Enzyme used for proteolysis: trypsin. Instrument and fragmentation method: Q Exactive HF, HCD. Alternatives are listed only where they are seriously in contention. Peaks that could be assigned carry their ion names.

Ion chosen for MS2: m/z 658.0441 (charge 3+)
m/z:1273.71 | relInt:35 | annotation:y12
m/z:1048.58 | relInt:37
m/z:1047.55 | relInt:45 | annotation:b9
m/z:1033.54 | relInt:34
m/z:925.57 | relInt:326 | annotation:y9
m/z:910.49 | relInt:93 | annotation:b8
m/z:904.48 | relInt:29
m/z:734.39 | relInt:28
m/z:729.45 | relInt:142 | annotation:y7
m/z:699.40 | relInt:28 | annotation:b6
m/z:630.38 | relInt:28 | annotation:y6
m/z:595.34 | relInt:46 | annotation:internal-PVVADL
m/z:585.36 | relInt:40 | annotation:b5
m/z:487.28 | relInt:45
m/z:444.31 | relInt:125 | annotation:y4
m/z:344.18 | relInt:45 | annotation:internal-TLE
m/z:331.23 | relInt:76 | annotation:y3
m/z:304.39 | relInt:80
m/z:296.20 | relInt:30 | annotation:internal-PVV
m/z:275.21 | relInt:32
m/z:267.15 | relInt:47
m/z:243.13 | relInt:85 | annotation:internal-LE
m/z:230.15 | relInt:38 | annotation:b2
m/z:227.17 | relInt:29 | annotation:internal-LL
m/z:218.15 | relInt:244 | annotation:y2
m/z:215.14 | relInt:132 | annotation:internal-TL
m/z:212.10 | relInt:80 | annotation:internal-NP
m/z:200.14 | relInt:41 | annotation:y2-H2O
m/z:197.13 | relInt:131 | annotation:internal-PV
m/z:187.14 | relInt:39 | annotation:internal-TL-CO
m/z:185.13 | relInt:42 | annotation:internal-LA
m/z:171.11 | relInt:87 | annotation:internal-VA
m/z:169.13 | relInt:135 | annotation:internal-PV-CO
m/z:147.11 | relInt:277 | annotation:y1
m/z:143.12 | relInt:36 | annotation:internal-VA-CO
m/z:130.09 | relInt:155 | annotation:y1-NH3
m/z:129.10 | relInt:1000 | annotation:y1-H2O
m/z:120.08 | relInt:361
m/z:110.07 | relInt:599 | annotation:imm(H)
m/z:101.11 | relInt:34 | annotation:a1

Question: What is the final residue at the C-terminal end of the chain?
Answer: Residue: lysine (K).

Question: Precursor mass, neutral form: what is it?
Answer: In daltons, 1971.110, from (m/z − 1.00728) × 3.

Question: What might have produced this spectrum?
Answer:
* KTLEINPNHPVVADLLAK, 99%

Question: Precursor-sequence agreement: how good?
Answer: The theoretical m/z is 658.0457, which gives an error of -2.5 ppm.

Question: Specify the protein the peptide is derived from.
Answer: Histidine kinase/HSP90-like ATPase domain-containing protein (PCOR1329_LOCUS69504, A0ABN9WQ13, Prorocentrum cordatum), residues 696 to 713.